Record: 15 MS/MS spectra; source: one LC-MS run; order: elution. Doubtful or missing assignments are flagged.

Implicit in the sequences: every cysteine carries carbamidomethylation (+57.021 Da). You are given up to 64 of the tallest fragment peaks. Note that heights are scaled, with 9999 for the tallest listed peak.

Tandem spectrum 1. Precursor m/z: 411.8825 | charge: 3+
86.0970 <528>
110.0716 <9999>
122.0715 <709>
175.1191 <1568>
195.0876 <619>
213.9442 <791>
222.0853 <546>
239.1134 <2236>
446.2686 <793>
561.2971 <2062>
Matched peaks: y1 175.12, y4 446.27, y5 561.30, b2 239.11, imm L/I 86.10, imm H 110.07
Best candidate: THSPLHDTAVR
Est. probability: 90%
Elemental formula: C52H84N18O17
Neutral mass: 1232.626 Da

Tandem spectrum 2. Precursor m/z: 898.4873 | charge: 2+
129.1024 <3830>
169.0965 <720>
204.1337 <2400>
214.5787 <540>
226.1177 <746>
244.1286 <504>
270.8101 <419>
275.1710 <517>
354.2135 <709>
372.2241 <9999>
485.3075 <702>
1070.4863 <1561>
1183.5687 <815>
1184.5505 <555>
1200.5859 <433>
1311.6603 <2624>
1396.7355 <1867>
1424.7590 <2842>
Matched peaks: y2 204.13, y3 275.17, y4 372.22, y5 485.31, b10 1070.49, b11 1183.57, b12 1311.66, b13 1424.76, y1-H2O 129.10, y4-H2O 354.21, int. PA 169.10, int. PQ 226.12
Best candidate: TGRNPQTGEEIKIPAGK
Est. probability: 90%
Elemental formula: C76H130N24O26
Neutral mass: 1794.960 Da

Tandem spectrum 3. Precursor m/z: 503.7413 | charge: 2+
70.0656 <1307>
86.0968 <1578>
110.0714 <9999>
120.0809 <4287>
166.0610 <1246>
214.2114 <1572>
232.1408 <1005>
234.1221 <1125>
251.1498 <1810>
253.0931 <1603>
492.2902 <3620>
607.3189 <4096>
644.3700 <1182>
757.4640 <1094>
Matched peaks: y2 232.14, y4 492.29, y5 607.32, int. DH 253.09, imm L/I 86.10, imm H 110.07, imm F 120.08
Best candidate: FDHDFIGR
Est. probability: 90%
Elemental formula: C46H63N13O13
Neutral mass: 1005.468 Da

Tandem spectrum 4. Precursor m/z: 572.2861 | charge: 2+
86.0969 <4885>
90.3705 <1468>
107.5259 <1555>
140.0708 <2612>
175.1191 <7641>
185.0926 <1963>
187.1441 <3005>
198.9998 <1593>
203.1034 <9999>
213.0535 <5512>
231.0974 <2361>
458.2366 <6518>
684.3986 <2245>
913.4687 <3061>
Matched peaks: y1 175.12, y4 458.24, y6 684.40, y9 913.47, b2 231.10, a2 203.10, imm L/I 86.10
Best candidate: TEGGDLLPADR
Est. probability: 90%
Elemental formula: C47H78N14O19
Neutral mass: 1142.558 Da

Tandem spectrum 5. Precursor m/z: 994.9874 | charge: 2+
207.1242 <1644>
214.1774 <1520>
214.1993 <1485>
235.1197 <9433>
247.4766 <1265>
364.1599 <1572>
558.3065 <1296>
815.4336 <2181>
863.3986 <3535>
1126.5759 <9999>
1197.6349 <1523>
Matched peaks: y6 558.31, y9 815.43, y12 1126.58, y13 1197.63, b2 235.12, b3 364.16, b8 863.40, a2 207.12
Best candidate: PHEEADLAPVDSVAPAASGR
Est. probability: 90%
Elemental formula: C84H133N25O31
Neutral mass: 1987.960 Da

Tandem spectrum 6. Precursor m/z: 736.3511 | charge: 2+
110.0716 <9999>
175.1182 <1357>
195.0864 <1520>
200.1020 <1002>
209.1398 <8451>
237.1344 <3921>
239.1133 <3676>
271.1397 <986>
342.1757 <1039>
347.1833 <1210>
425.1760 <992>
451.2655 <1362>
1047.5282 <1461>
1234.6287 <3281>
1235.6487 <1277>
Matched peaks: y1 175.12, y9 1047.53, b2 239.11, b4 425.18, int. HG 195.09, imm H 110.07
Best candidate: THGEPPAFDFTPR
Est. probability: 90%
Elemental formula: C67H94N18O20
Neutral mass: 1470.688 Da

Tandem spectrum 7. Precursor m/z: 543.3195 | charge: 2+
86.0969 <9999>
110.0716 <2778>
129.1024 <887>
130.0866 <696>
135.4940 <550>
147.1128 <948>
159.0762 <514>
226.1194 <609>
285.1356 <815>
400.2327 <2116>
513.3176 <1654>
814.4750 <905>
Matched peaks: y4 400.23, y5 513.32, y8 814.48, b2 159.08, int. PGA 226.12, imm L/I 86.10
Best candidate: TGITTVIPGAR
Est. probability: 90%
Elemental formula: C47H84N14O15
Neutral mass: 1084.624 Da

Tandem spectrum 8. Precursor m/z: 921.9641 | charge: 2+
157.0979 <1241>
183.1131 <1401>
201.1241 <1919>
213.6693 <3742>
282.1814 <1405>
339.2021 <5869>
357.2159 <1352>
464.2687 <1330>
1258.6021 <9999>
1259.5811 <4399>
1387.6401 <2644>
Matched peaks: y12 1258.60, y13 1387.64, b2 157.10, b4 357.22, b4-H2O 339.20, int. VT-H2O 183.11, int. VT 201.12
Best candidate: GVVTVEPSADELSQAANR
Est. probability: 60%
Neutral mass: 1841.914 Da

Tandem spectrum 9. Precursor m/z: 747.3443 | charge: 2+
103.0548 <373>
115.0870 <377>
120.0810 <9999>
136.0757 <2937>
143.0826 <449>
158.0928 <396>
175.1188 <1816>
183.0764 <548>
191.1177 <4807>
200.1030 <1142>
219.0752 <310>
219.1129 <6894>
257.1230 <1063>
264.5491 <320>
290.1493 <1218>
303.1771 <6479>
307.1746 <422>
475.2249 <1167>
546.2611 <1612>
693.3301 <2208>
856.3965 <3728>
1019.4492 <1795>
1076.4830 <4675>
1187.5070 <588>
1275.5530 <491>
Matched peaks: y1 175.12, y3 303.18, y6 546.26, y7 693.33, y8 856.40, b2 219.11, b3 290.15, b5 475.22, b9 1019.45, b10 1076.48, y1-NH3 158.09, y11-NH3 1187.51, a2 191.12, int. AA-CO 115.09, int. AA 143.08, int. AQ 200.10, int. AQG 257.12, imm F 120.08, imm Y 136.08
Best candidate: FAAQGYYFAGDGAR
Est. probability: 99%
Elemental formula: C69H92N18O20
Neutral mass: 1492.674 Da

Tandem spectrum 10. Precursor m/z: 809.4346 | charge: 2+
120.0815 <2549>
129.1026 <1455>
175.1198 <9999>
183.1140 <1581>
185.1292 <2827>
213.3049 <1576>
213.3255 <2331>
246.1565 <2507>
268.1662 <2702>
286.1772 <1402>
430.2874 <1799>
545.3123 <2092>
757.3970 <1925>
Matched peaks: y1 175.12, y3 430.29, y4 545.31, y6 757.40, b2 185.13, b3 286.18, b3-H2O 268.17, imm F 120.08
Best candidate: IATFVSIEPDDVRR
Est. probability: 90%
Elemental formula: C71H116N20O23
Neutral mass: 1616.855 Da

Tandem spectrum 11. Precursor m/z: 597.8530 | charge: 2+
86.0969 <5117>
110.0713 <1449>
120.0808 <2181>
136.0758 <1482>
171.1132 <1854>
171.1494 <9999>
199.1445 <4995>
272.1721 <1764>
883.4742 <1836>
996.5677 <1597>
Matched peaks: y2 272.17, y8 883.47, y9 996.57, b2 199.14, a2 171.15, imm L/I 86.10
Best candidate: VVLATGPWVPR
Est. probability: 90%
Elemental formula: C57H91N15O13
Neutral mass: 1193.691 Da

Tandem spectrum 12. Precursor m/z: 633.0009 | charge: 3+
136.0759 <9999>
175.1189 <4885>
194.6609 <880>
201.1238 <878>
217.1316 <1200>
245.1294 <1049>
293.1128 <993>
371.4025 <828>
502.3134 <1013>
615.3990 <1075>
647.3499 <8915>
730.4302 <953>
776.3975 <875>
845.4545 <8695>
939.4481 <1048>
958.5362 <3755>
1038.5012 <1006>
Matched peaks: y1 175.12, y5 647.35, y6 776.40, y7 939.45, b4 502.31, b5 615.40, b6 730.43, b7 845.45, b8 958.54, int. PF-CO 217.13, int. PF 245.13, int. YE 293.11, imm Y 136.08
Best candidate: RFVVIDDLYEPFVER
Est. probability: 99%
Elemental formula: C89H133N21O25
Neutral mass: 1895.981 Da

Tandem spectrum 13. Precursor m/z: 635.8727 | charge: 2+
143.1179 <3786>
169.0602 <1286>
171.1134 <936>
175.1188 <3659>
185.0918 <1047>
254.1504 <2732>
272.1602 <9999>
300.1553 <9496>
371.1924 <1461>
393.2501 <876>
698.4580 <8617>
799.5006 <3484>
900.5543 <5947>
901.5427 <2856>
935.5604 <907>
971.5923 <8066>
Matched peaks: y1 175.12, y6 698.46, y7 799.50, y8 900.55, y9 971.59, b3 300.16, b4 371.19, b2-H2O 169.06, a3 272.16, int. GI-CO 143.12, int. GI 171.11
Best candidate: (+42.01)-SGIATTPLLSIR
Est. probability: 90%
Elemental formula: C56H99N15O18
Neutral mass: 1269.731 Da

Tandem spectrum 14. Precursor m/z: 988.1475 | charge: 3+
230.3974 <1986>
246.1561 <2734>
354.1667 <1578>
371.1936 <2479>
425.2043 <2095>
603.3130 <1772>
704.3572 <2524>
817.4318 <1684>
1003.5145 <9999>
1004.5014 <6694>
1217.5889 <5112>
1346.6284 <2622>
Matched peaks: y2 246.16, y5 603.31, y6 704.36, y7 817.43, y9 1003.51, y11 1217.59, y12 1346.63, b3 371.19, b3-NH3 354.17, b4-NH3 425.20
Best candidate: QELAASSLDAQFNQLEDVGELTEVEAR
Est. probability: 90%
Elemental formula: C125H200N34O49
Neutral mass: 2961.421 Da

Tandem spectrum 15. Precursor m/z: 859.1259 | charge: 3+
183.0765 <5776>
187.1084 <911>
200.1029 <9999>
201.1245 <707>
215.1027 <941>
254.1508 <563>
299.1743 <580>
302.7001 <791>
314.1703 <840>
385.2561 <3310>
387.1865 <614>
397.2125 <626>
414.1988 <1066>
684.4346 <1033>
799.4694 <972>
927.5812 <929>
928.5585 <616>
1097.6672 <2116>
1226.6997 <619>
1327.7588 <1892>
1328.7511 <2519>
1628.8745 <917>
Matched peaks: y3 385.26, y6 684.43, y7 799.47, y10 1097.67, y11 1226.70, y12 1327.76, y15 1628.87, b2 200.10, b3 299.17, b4 414.20, b2-NH3 183.08, int. SV 187.11, int. SL 201.12, int. VD 215.10, int. VDV 314.17, int. SLAD 387.19, y12 iso1 1328.75
Best candidate: AQVDVYSLADSVTEGLKDVTVPLR
Est. probability: 90%
Elemental formula: C113H187N29O39
Neutral mass: 2574.356 Da

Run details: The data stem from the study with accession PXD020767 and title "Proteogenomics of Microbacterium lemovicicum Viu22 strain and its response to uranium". Species: Microbacterium sp. LEw-1055. Sample conditions: strain: Viu22. Enzymatic digestion was performed using trypsin. Source instrument: Q Exactive HF.